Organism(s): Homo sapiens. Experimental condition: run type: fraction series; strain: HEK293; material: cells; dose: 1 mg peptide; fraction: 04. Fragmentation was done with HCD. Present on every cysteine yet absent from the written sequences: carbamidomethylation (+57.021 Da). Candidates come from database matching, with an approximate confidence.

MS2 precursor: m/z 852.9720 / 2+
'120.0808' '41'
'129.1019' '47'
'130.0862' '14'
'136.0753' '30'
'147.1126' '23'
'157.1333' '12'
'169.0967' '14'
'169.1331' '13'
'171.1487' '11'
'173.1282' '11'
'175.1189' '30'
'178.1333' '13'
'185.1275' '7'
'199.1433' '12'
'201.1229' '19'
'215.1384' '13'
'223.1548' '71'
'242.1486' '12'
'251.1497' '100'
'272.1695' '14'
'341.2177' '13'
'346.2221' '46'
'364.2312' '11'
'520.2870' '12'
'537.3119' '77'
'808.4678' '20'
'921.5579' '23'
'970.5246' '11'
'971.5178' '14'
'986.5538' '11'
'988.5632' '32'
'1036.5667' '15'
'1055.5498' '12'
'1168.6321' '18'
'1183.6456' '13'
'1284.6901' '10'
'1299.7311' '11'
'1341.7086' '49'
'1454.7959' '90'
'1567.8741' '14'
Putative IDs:
#1 HLLGTFDLTGIPPAPR	0.99
Elemental formula: C79H125N21O21 | Theoretical neutral mass: 1703.9359 Da | Mass error: -3.8 ppm | Share of listed intensity explained: 69% | Backbone bonds with an ion: 12 of 15 | From protein: Endoplasmic reticulum chaperone BiP (HSPA5, P11021) | Location: 477-492 | Protein's organism: Homo sapiens | Stretches of unproven order: T9-G10, P12-A14
What each peak is:
b2+ 251.1497
y14+ 1454.7959
y5+ 537.3119
a2+ 223.1548
y13+ 1341.7086
b3-H2O+ 346.2221
imm. F 120.0808
y1+ 175.1189
y9+ 921.5579
y8+ 808.4678
b11+ 1168.6321
y10+ 1036.5667
y15+ 1567.8741
int(PA) 169.0967
y2+ 272.1695
int(LT) 215.1384
y11+ 1183.6456
b10+ 1055.5498
y5-NH3+ 520.2870
b3+ 364.2312
y12+ 1284.6901